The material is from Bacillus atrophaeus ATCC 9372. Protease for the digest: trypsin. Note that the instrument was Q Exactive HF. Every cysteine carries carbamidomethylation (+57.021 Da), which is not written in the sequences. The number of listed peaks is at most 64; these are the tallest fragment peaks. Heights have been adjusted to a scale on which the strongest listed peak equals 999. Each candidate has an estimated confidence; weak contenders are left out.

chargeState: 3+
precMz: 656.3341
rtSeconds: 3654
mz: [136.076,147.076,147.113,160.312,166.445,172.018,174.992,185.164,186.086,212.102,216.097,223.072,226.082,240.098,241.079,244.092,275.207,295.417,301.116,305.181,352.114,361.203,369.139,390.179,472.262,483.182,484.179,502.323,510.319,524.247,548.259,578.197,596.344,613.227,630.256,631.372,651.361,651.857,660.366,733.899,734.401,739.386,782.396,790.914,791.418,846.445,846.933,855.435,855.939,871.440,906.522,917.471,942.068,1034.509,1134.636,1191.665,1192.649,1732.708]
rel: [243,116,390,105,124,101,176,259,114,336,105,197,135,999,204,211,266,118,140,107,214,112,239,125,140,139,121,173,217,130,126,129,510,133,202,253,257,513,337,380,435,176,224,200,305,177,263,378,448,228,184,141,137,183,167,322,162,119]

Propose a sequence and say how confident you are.
EQENFQGDLFKENIKK 99%

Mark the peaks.
b2-H2O = 240.098, y11-NH3 2+ = 651.857, y10 2+ = 596.344, y14 2+ iso1 = 855.939, y12 2+ iso1 = 734.401, y1 = 147.113, y12 2+ = 733.899, y14 2+ = 855.435, y11 2+ = 660.366, y10 = 1191.665, y13 2+ iso1 = 791.418, y2 = 275.207, y14-NH3 2+ = 846.933, y11-H2O 2+ = 651.361, y5 = 631.372, b3-H2O = 369.139, y13-NH3 2+ = 782.396, y8 2+ = 510.319, int EN = 244.092, b2-NH3 = 241.079, b5-H2O = 630.256, y13 2+ = 790.914, y7 = 906.522, y14-H2O 2+ = 846.445, y4 = 502.323, y9 = 1134.636, b4-H2O = 483.182, int EN-H2O = 226.082, int QG = 186.086, int EN-CO = 216.097

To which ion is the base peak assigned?
m/z 240.098 is b2-H2O: the first 2 residues (EQ), charge 1+ after loss of water.

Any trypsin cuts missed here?
2 missed, following K11 and K15.